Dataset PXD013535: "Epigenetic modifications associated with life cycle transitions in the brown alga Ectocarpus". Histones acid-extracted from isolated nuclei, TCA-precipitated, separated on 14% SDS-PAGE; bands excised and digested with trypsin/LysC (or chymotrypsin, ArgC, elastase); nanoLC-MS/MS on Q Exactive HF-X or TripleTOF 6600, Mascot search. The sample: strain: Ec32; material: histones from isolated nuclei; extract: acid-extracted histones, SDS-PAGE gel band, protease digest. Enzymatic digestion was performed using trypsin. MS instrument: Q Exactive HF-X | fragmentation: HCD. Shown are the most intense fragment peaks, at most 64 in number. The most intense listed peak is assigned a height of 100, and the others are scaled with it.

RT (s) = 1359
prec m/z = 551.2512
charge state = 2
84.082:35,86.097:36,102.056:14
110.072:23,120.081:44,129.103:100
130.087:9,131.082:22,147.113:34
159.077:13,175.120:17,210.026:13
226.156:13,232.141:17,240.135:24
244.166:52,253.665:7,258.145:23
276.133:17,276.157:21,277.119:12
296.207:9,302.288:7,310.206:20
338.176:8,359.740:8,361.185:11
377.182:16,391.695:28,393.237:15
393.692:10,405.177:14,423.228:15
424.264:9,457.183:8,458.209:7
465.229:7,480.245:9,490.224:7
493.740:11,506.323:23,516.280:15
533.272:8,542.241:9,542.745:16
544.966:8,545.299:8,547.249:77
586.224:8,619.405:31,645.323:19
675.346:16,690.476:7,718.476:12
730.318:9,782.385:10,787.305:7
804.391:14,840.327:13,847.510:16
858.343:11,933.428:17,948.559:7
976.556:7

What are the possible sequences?
N[Deamidated]GFHEGGSAPK
Confidence: firm

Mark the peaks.
84.082 is K-NH3 immonium, 102.056 is E immonium, 110.072 is H immonium, 120.081 is F immonium, 129.103 is y1-H2O, 130.087 is y1-NH3, 147.113 is y1, 226.156 is y2-H2O, 244.166 is y2, 391.695 is y8++, 457.183 is b4, 465.229 is y9++, 493.740 is y10++, 516.280 is y6, 542.745 is precursor-NH3++, 586.224 is b5, 645.323 is y7, 782.385 is y8, 787.305 is b8, 840.327 is b9-H2O, 858.343 is b9

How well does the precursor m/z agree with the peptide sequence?
Calculation gives m/z 551.2516, hence an error of -0.8 ppm.